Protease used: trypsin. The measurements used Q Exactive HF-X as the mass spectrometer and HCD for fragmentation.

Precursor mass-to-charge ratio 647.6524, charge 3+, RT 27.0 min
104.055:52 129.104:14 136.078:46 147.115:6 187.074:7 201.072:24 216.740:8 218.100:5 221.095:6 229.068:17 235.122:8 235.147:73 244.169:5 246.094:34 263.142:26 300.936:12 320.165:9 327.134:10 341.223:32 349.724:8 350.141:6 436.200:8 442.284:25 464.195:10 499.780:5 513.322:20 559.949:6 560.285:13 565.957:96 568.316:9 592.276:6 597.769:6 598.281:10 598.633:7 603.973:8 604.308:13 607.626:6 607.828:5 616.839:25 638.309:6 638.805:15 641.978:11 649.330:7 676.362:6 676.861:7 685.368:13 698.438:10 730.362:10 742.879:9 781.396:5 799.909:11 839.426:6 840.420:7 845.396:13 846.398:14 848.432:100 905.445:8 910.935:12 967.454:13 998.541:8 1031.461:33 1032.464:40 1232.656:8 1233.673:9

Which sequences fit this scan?
MNPNDHPHGGGEGKAPIGR, probability 99%

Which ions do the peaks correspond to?
| m/z | ion |
|---|---|
| 104.06 | Imm-M |
| 218.10 | a2 |
| 229.07 | b2-NH3 |
| 246.09 | b2 |
| 327.13 | internal-PND |
| 349.72 | y7 2+ |
| 442.28 | y4 |
| 464.20 | internal-PNDH |
| 499.78 | y11 2+ |
| 513.32 | y5 |
| 565.96 | y17 3+ |
| 568.32 | y12 2+ |
| 603.97 | y18 3+ |
| 604.31 | y18 3+ iso1 |
| 607.83 | y13-H2O 2+ |
| 616.84 | y13 2+ |
| 641.98 | precursor-NH3 3+ |
| 676.36 | y14-H2O 2+ |
| 676.86 | y14-NH3 2+ |
| 685.37 | y14 2+ |
| 698.44 | y7 |
| 742.88 | y15 2+ |
| 799.91 | y16 2+ |
| 839.43 | y17-H2O 2+ |
| 846.40 | b17-H2O 2+ |
| 848.43 | y17 2+ |
| 905.45 | y18 2+ |
| 1232.66 | y13 |